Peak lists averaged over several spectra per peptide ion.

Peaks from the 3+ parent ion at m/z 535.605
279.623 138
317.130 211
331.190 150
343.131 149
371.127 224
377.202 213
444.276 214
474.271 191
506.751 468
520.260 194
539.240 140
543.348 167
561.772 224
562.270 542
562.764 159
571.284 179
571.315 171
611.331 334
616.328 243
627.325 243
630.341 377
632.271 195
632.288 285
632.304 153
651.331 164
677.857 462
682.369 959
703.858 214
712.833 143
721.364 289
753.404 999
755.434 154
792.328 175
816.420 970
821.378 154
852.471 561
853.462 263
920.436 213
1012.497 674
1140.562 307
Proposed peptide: YSTLQC[+57.0215]VAAHLWR [0.99]
Intensity explained: 56%; Bond coverage: 10 of 12; Residues whose order the peaks leave open: L11-R13
Interpreted peaks: 474.271 y3, 611.331 y4, 682.369 y5, 753.404 y6, 377.202 y6++, 852.471 y7, 1012.497 y8, 506.751 y8++, 1140.562 y9, 627.325 y10++, 677.857 y11++, 721.364 y12++, 562.270 y9-NH3++, 712.833 y12-NH3++, 562.764 y9-NH3++ 13C, 853.462 y7 13C

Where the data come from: The sample originates from Zea mays. Fragmentation | CID.